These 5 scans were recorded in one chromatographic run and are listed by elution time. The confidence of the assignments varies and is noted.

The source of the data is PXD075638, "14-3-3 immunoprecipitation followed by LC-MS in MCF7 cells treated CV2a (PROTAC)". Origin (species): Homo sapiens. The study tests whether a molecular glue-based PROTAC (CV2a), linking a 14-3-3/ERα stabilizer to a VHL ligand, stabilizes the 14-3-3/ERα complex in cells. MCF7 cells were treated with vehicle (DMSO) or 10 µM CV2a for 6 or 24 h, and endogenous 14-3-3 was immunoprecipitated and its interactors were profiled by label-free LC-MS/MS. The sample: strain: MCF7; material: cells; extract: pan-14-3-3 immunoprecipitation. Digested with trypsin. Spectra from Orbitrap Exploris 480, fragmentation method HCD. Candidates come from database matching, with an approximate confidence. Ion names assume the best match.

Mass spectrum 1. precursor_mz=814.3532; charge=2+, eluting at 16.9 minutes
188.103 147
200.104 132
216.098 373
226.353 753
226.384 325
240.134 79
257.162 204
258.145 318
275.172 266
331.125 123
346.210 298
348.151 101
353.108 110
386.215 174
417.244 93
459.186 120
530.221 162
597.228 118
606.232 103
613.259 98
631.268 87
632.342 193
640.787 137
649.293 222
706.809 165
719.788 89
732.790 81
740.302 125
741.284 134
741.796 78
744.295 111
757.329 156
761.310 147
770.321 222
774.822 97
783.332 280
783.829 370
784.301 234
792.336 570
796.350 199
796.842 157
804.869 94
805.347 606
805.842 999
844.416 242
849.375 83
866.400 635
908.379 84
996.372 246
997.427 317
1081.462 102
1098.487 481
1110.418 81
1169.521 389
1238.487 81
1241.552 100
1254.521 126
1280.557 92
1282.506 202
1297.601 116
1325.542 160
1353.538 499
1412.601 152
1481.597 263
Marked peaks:
y2 +QK: 275.172
y3 +A: 346.210
y4 +A: 417.244
y6 +NT: 632.342
y8 +PD(na): 866.400
y10 +TM: 1098.487
y11 +A: 1169.521
y12^2 +Q: 649.293
y13 +D: 1412.601
y13^2: 706.809
y14^2 +T: 757.329
b2 +NT: 216.098
b3 +D: 331.125
b4 +Q: 459.186
b5 +A: 530.221
b6 +T: 631.268
b9 +MPD(na): 996.372
b10 +N: 1110.418
b12 +TA: 1282.506
b13 +A: 1353.538
b14 +Q: 1481.597
y2-H2O: 257.162
y2-NH3: 258.145
y8-NH3: 849.375
y10-NH3: 1081.462
y12-NH3: 1280.557
y12-NH3^2: 640.787
b6-H2O: 613.259
b7-H2O: 744.295
a2: 188.103
a13: 1325.542
precursor-H2O^2: 805.347
precursor-NH3^2: 805.842
int. QA: 200.104
int. D(na)NT: 353.108
Hits:
  NTDQATMPDNTAAQK + a sodium ion in place of a proton (+21.982 Da) (site open) | highly likely, 90%

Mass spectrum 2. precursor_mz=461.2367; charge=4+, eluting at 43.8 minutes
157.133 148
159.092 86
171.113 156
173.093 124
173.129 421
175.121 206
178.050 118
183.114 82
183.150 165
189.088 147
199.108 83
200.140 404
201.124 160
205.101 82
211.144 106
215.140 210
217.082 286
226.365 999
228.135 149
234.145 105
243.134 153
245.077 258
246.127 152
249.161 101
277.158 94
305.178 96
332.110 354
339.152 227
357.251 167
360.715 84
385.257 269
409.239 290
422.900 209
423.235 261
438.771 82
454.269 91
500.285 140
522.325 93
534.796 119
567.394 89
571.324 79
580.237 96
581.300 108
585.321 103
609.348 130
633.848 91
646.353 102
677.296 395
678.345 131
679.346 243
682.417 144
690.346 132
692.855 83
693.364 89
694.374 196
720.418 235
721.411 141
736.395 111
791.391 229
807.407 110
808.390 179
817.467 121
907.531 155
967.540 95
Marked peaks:
y1 +R: 175.121
y3 +PI: 385.257
y4 +H: 522.325
y6 +PT: 720.418
y6^2: 360.715
y7 +P: 817.467
y7^2: 409.239
y12^2: 692.855
Hits:
  AASDIAMTELPPTHPIR with a sodium ion in place of a proton (+21.982 Da); the site is not settled | about even, 40%

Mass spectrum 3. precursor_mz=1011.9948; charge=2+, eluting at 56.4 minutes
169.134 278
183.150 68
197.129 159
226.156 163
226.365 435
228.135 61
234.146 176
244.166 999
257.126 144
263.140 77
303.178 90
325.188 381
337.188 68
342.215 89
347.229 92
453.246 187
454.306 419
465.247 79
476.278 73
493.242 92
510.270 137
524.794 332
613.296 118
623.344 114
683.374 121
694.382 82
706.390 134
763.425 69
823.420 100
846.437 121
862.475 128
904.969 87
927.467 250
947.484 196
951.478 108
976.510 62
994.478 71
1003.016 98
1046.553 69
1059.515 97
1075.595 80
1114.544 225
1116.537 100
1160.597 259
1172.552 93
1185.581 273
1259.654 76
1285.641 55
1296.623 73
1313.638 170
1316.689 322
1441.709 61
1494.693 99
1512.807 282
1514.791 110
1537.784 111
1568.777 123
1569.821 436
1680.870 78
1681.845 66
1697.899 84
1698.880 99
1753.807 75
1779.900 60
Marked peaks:
y2 +SK: 234.146
y3 +I: 347.229
y4 +E: 476.278
y5 +F: 623.344
y6 +A: 694.382
y7 +E: 823.420
y8 +Q: 951.478
y9 +Y: 1114.544
y10 +A: 1185.581
y11 +Q: 1313.638
y12 +Q: 1441.709
y15 +DQS(-h2o): 1753.807
y11-NH3: 1296.623
Hits:
  GIVDQS(-h2o)QQAYQEAFEISK | about even, 45%
  GIVD(-h2o)QSQQAYQEAFEISK | about even, 40%
Positional isomers that this scan does not fully resolve.

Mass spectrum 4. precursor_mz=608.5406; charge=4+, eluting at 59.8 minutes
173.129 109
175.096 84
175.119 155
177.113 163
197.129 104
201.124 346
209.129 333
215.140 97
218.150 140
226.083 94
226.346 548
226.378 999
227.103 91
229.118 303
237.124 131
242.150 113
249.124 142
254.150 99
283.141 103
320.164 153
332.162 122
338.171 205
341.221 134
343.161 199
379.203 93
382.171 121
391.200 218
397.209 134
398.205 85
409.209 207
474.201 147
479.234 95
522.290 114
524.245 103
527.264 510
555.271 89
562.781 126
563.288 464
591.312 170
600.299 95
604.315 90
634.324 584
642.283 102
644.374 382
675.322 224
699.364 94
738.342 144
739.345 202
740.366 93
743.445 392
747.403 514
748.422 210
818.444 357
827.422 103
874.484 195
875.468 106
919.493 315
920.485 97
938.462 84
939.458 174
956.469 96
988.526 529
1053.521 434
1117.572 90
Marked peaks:
y2 +AK: 218.150
y6: 699.364
y7 +Q: 827.422
y8 +E: 956.469
y9 +P: 1053.521
y9^2: 527.264
y10^2 +A: 562.781
y2-NH3: 201.124
y8-H2O: 938.462
y12-NH3^2: 675.322
b3-H2O: 332.162
b4-H2O: 479.234
Hits:
  YSVFYYEIQNAPEQAC(cam)HLAK | highly likely, 90%
Chemical formula: C111H159N27O33S
Precursor mass error: +0.8 ppm

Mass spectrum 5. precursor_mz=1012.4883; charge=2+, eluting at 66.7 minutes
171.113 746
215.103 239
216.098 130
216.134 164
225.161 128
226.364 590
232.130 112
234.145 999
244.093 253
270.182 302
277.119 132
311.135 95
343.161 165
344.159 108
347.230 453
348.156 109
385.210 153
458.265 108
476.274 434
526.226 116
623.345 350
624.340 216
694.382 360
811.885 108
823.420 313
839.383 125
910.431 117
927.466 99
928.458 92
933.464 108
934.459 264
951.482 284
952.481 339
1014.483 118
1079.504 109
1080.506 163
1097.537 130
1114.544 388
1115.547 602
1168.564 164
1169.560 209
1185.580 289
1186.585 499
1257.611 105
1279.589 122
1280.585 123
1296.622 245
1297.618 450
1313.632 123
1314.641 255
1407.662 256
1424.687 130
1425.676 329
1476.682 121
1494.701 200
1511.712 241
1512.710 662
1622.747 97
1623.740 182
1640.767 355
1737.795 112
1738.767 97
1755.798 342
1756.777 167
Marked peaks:
y2 +SK: 234.145
y3 +I: 347.230
y4 +E: 476.274
y5 +F: 623.345
y6 +A: 694.382
y7 +E: 823.420
y8 +Q: 951.482
y9 +Y: 1114.544
y10 +A: 1185.580
y11 +Q(-nh3): 1296.622
y12 +Q: 1424.687
y13 +S: 1511.712
b2 +GI: 171.113
b3 +V: 270.182
b4 +D: 385.210
b8: 839.383
b9 +A: 910.431
y2-H2O: 216.134
y4-H2O: 458.265
y8-H2O: 933.464
y8-NH3: 934.459
y9-NH3: 1097.537
y10-NH3: 1168.564
y11-NH3: 1279.589
y12-NH3: 1407.662
y13-NH3: 1494.701
y14-NH3: 1622.747
y14-NH3^2: 811.885
int. VD: 215.103
int. QS: 216.098
int. DQ: 244.093
int. FE: 277.119
int. QQ(-nh3)A: 311.135
int. VDQ: 343.161
int. QSQ: 344.159
int. EAF: 348.156
y8 13C: 952.481
y10-NH3 13C: 1169.560
y11-NH3 13C: 1280.585
y14-NH3 13C: 1623.740
Hits:
  GIVDQSQQ(-nh3)AYQEAFEISK | about even, 50%
  GIVDQSQ(-nh3)QAYQEAFEISK | less likely, 20%
Positional isomers that this scan does not fully resolve.